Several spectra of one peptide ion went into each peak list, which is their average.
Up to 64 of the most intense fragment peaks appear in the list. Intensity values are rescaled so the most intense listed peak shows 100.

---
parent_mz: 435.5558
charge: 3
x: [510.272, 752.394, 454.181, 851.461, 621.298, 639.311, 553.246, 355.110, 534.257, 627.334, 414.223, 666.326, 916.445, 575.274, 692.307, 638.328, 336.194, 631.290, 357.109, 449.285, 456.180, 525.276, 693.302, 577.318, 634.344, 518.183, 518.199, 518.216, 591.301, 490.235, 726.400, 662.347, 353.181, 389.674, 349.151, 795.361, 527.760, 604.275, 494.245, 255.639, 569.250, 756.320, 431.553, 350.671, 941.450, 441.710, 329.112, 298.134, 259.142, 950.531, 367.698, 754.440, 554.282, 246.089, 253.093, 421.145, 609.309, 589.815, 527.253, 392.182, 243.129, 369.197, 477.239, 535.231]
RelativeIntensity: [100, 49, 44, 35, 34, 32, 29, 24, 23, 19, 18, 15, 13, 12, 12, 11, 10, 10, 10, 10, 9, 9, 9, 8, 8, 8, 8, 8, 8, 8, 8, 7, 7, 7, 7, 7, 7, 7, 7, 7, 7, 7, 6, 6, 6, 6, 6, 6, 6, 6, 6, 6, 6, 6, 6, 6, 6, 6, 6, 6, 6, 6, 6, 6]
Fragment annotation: y4 (510.27), y4++ (255.64), y5 +E (639.31), y6 +L (752.39), y7 +V (851.46), y8 +V (950.53), b3 +GC(cam)H (355.11), b4 +V (454.18), b5 +V (553.25), b6 +L (666.33), y5-H2O (621.30), y6-H2O++ (367.70), b5-H2O (535.23), a6 (638.33), int LE (243.13), int HVV (336.19), int HVVL (449.29), int LEPH (477.24)
Peptide call: GC(cam)HVVLEPHTR [almost certain]
Modified residues: carbamidomethylation on C2
Calculated monoisotopic mass: 1303.6455 Da
Explained intensity: 53%
Bond coverage: 5 of 10
Order not fixed by the main ion series: G1-H3, P8-R11

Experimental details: The sample was taken from Zea mays. Fragmentation was carried out by CID.